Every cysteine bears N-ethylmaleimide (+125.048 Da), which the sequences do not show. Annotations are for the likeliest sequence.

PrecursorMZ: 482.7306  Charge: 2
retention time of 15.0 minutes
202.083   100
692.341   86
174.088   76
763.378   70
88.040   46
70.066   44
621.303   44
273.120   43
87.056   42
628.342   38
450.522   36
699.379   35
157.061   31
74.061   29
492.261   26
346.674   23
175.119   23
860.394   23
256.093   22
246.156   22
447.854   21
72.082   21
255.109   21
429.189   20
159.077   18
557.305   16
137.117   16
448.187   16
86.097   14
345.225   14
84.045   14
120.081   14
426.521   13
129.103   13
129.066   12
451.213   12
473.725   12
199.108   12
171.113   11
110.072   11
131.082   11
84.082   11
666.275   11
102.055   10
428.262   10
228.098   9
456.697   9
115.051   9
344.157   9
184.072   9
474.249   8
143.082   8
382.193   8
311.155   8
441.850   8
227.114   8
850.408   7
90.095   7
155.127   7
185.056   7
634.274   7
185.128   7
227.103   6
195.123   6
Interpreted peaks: 175.119 = y1 | 246.156 = y2 | 345.225 = y3 | 492.261 = y4 | 621.303 = y5 | 311.155 = y5^2 | 692.341 = y6 | 346.674 = y6^2 | 763.378 = y7 | 382.193 = y7^2 | 850.408 = y8 | 202.083 = b2 | 273.120 = b3 | 344.157 = b4 | 428.262 = y4-CH4SO | 474.249 = y4-H2O | 557.305 = y5-CH4SO | 628.342 = y6-CH4SO | 699.379 = y7-CH4SO | 184.072 = b2-H2O | 185.056 = b2-NH3 | 255.109 = b3-H2O | 256.093 = b3-NH3 | 87.056 = a1 | 174.088 = a2 | 473.725 = prec-H2O^2 | 131.082 = internal SA-CO | 143.082 = internal AA | 159.077 = internal SA | 171.113 = internal VA | 72.082 = immonium V | 84.045 = immonium E-H2O | 102.055 = immonium E
ID: NSAAEM[Oxidation]VAR
Chance of being right: 0.99
Also possible: none close
Molecular formula: C37H65N13O15S
Calculated mass: 963.4444 Da
Mass error: +2.3 ppm
Intensity explained: 64%
Cleavages seen: 8 of 8
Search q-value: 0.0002
Protein: Protein sly1 homolog (Slh, Q24179)
Protein's organism: Drosophila melanogaster
Neutral mass: 963.447 Da
Order not fixed by the main ion series: none

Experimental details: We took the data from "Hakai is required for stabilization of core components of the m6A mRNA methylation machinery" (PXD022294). The specimen is from Drosophila melanogaster. Conditions of this sample: strain: S2R+; material: cells; silac mix: Hakai knockdown (heavy) vs lacZ control knockdown (light), forward. The protease used was trypsin. Data were collected with HCD fragmentation on Q Exactive Plus.